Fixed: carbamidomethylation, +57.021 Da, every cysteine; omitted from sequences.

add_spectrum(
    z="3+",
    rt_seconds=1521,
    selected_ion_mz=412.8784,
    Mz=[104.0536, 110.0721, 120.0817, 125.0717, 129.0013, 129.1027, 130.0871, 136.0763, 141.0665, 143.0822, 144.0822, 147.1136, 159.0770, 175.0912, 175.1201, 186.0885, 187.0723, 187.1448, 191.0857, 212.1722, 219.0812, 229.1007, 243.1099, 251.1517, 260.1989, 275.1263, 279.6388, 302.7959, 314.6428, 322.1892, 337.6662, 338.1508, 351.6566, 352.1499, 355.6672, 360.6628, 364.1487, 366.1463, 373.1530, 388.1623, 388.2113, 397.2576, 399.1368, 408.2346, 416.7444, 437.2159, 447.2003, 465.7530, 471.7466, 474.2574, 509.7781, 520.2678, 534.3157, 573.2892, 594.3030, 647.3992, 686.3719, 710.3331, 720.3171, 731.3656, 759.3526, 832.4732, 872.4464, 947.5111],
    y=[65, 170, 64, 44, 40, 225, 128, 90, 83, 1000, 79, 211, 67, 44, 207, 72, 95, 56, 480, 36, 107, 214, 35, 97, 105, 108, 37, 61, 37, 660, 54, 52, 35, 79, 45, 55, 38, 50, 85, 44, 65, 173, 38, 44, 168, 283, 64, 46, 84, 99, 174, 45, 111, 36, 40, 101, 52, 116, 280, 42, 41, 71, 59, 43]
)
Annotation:
m/z 191.0857: a2
m/z 129.1027: y1-H2O
m/z 147.1136: y1
m/z 509.7781: y9 2+
m/z 397.2576: y3
m/z 110.0721: imm H
m/z 416.7444: y7 2+
m/z 130.0871: y1-NH3
m/z 534.3157: y4
m/z 219.0812: b2
m/z 260.1989: y2
m/z 647.3992: y5
m/z 474.2574: y8 2+
m/z 832.4732: y7
m/z 104.0536: imm M
m/z 388.2113: int(LHH)
m/z 408.2346: y7-NH3 2+
m/z 947.5111: y8
First choice: SMADGQLHHIK
Confidence: 50%
Runners-up: SMADGQLHHLK, 50%
I/L variants: identical fragment masses.
Observed mass: 1235.613 Da

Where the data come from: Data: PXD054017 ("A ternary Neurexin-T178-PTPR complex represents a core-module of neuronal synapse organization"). Species in the dataset: Mus musculus and Rattus norvegicus. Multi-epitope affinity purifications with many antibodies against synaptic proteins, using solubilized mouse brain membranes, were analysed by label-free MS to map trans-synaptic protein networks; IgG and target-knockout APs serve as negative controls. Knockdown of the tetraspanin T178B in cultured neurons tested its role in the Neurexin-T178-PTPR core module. Protease used: trypsin. Fragmented using HCD.